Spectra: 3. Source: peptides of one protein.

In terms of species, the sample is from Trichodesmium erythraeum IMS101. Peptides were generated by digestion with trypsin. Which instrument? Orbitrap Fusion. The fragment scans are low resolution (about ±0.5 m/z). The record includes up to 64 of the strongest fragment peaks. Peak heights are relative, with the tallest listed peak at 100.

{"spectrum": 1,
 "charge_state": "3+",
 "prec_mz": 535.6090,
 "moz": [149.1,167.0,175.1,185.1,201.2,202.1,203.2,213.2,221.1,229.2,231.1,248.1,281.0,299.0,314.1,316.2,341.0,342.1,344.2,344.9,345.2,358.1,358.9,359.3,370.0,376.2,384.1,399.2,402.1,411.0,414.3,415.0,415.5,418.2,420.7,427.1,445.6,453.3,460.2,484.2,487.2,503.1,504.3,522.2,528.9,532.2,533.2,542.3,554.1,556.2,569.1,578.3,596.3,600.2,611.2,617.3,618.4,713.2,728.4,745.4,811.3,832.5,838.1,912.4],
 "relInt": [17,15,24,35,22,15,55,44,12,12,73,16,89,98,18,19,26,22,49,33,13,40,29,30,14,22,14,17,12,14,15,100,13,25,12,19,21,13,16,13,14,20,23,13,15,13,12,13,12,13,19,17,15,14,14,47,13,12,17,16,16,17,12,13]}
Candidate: TELVESNSQLQQTK (99%)
Explained peaks: y2 248.1; y3 376.2; y4 504.3; y5 617.3; y6 745.4; y7 832.5; b2 231.1; b3 344.2; y6-NH3 728.4; a2 203.2; a3 316.2; y5 iso1 618.4

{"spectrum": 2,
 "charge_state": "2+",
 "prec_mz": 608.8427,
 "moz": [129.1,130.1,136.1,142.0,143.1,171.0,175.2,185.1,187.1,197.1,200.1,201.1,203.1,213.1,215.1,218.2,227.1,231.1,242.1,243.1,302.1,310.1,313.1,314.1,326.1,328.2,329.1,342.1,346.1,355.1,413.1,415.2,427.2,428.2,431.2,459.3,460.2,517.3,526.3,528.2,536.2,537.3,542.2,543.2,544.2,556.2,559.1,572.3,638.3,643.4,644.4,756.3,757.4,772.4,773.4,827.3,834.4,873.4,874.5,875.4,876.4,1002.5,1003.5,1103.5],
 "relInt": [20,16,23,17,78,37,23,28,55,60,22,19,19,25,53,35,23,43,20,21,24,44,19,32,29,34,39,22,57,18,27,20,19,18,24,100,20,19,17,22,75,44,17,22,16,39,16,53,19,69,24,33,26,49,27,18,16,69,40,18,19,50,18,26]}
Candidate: LTETEAILQAK (99%)
Explained peaks: y2 218.2; y3 346.1; y4 459.3; y5 572.3; y6 643.4; y7 772.4; y8 873.4; y9 1002.5; y10 1103.5; b2 215.1; y1-H2O 129.1; y2-H2O 200.1; y3-H2O 328.2; b2-H2O 197.1; b3-H2O 326.1; b4-H2O 427.2; b5-H2O 556.2; a2 187.1; y4 iso1 460.2; y6 iso1 644.4; y7 iso1 773.4; y8 iso1 874.5; y9 iso1 1003.5

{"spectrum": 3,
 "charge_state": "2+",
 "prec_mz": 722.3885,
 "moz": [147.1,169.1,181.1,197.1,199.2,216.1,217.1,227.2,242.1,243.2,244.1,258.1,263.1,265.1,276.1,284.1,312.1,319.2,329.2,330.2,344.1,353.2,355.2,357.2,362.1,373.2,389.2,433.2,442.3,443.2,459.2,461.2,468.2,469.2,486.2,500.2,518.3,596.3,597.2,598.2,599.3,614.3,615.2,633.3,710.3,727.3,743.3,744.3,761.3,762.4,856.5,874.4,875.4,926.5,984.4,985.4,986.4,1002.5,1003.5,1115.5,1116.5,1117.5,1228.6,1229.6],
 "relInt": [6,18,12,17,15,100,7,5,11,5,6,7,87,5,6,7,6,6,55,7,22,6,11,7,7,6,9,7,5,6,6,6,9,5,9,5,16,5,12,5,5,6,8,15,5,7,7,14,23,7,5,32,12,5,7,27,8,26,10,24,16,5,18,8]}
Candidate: SQLIQIQDELEK (99%)
Explained peaks: y1 147.1; y2 276.1; y3 389.2; y4 518.3; y5 633.3; y6 761.3; y7 874.4; y8 1002.5; y9 1115.5; y10 1228.6; b2 216.1; b3 329.2; b4 442.3; b8 926.5; y2-H2O 258.1; y4-H2O 500.2; y5-H2O 615.2; y6-H2O 743.3; y6-NH3 744.3; y7-H2O 856.5; y8-H2O 984.4; y8-NH3 985.4; b2-NH3 199.2; b3-NH3 312.1; y6 iso1 762.4; y7 iso1 875.4; y8-NH3 iso1 986.4; y8 iso1 1003.5; y9 iso1 1116.5; y10 iso1 1229.6

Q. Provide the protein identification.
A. Chromosome segregation ATPase-like protein (Tery_1497, Q115P0).

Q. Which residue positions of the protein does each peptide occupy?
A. SQLIQIQDELEK (313-324), LTETEAILQAK (713-723), TELVESNSQLQQTK (903-916).

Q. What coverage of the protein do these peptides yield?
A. The protein has 1209 residues and they cover 37 of them (3%).